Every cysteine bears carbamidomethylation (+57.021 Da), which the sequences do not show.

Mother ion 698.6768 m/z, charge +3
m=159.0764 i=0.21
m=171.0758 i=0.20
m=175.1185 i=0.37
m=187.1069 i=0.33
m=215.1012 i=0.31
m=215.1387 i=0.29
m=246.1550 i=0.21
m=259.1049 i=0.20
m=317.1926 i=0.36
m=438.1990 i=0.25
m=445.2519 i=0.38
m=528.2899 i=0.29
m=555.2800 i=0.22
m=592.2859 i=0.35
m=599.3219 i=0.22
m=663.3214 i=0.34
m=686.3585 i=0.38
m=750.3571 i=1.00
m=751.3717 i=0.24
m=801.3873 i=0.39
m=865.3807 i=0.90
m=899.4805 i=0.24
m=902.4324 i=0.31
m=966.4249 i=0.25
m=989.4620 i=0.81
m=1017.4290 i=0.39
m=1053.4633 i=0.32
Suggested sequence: VSGNLTIVDAASTDSAM(+15.99)QAAR (0.99)
Mods: oxidation on M17 | Molecular formula: C84H144N26O34S | Monoisotopic mass: 2093.0059 Da | Precursor error: +1.3 ppm | Explained intensity: 89% | Bond coverage: 12 of 20 | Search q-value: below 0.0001 | Source protein: Pyridoxamine 5'-phosphate oxidase Alr4036 family FMN-binding domain-containing protein (CHLRE_02g095100v5, A0A2K3E1W4) | Protein positions: 29-49 | Protein's organism: Chlamydomonas reinhardtii | Observed mass: 2093.009 Da | Order not shown by the fragments: V1-S2, G3-D9
Peak annotations: y1+ 175.1185 | y2+ 246.1550 | y3+ 317.1926 | y4+ 445.2519 | y5+ 592.2859 | y6+ 663.3214 | y7+ 750.3571 | y8+ 865.3807 | y9+ 966.4249 | y10+ 1053.4633 | b2+ 187.1069 | b9+ 899.4805 | y5-CH4SO+ 528.2899 | y6-CH4SO+ 599.3219 | y7-CH4SO+ 686.3585 | y8-CH4SO+ 801.3873 | y9-CH4SO+ 902.4324 | y20-NH3++ 989.4620 | b6-NH3+ 555.2800 | int. AS 159.0764 | int. VD 215.1012 | int. LT 215.1387 | int. SGN 259.1049

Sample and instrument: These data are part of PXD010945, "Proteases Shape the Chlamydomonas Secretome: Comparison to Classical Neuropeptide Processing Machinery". Taxonomy: Chlamydomonas reinhardtii. Sample details: material: soluble secretome of mating gametes; extract: SDS-PAGE gel slice, tryptic digest. Protein digestion was performed with trypsin. Measurements were performed with Orbitrap Fusion as the instrument.